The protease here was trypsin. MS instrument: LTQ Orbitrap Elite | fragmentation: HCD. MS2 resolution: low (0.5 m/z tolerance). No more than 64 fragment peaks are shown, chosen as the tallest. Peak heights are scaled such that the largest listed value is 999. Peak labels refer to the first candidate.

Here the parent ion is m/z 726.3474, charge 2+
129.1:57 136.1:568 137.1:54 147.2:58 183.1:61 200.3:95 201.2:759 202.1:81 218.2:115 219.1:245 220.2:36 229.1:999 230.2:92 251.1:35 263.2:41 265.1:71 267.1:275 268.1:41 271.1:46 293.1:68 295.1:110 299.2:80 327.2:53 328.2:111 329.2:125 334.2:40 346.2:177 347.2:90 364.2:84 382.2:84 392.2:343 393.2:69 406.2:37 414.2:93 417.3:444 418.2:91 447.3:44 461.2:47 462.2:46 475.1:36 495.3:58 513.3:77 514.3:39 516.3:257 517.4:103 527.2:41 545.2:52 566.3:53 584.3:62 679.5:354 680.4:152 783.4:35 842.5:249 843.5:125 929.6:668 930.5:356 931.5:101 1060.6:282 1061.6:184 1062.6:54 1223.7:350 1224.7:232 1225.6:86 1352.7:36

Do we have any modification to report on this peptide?
No.

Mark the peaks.
147.2 is y1; 218.2 is y2; 346.2 is y3; 417.3 is y4; 516.3 is y5; 679.5 is y6; 842.5 is y7; 929.6 is y8; 1060.6 is y9; 1223.7 is y10; 1352.7 is y11; 229.1 is b2; 392.2 is b3; 129.1 is y1-H2O; 200.3 is y2-H2O; 328.2 is y3-H2O; 329.2 is y3-NH3; 201.2 is a2; 364.2 is a3; 495.3 is a4; 136.1 is Imm-Y; 393.2 is b3 iso1; 418.2 is y4 iso1; 517.4 is y5 iso1; 680.4 is y6 iso1; 843.5 is y7 iso1; 930.5 is y8 iso1; 1061.6 is y9 iso1; 1224.7 is y10 iso1

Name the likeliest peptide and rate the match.
VEYMSYYVAQAK (very strong)

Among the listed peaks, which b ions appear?
b2 and b3.

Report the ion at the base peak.
mz=229.1; ion=b2; description=the first 2 residues (VE), charge 1+

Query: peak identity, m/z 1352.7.
mz=1352.7; ion=y11; description=the last 11 residues (EYMSYYVAQAK), charge 1+